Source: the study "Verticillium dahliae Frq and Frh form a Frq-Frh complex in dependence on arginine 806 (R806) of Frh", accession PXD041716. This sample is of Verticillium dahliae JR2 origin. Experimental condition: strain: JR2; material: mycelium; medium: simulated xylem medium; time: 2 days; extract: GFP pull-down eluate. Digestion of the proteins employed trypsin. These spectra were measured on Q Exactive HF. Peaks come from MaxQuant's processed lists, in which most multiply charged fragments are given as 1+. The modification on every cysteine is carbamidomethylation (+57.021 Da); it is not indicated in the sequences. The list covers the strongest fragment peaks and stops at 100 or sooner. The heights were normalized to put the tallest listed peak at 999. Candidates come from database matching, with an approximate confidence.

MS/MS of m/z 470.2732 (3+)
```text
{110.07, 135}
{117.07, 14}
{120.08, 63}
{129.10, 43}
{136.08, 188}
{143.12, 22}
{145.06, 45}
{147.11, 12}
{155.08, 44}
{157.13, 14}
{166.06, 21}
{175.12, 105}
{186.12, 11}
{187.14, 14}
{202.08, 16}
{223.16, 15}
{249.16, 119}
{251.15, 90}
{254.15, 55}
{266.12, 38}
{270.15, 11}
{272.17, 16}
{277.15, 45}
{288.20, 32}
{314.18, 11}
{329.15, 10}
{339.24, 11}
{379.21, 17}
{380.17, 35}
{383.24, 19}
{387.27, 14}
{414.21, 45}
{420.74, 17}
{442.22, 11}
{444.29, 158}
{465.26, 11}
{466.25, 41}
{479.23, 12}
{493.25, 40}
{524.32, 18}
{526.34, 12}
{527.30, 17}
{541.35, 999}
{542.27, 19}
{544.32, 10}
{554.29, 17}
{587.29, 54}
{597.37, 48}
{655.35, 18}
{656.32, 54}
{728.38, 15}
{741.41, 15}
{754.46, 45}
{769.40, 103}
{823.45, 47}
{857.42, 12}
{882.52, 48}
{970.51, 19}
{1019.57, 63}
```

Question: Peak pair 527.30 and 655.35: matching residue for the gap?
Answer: The spacing comes out at 128.05. That corresponds to glutamine (Q), residue mass 128.06.

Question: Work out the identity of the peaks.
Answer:
175.12	y1 +R
288.20	y2 +L
387.27	y3 +V
444.29	y4 +G
541.35	y5 +P
754.46	y7 +NV
882.52	y8 +Q
1019.57	y9 +H
277.15	b2 +IY
527.30	b4 +IH
655.35	b5 +Q
769.40	b6 +N
524.32	y5-NH3
249.16	a2
155.08	PG internal
223.16	IH-CO internal
251.15	IH internal
254.15	VPG internal
266.12	HQ internal
379.21	IHQ internal
380.17	HQN internal
414.21	YIH internal
493.25	IHQN internal
542.27	YIHQ internal
110.07	Imm-H
136.08	Imm-Y

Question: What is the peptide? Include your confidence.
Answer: IYIHQNVPGVLR
Posterior probability: 99%
Could also be: -

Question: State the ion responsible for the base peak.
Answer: Assignment for m/z 541.35: y5, i.e. the last 5 residues (PGVLR), charge 1+.

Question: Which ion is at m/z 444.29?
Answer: The ion y4 accounts for m/z 444.29: the last 4 residues (GVLR), charge 1+.

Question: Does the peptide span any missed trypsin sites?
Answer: None present.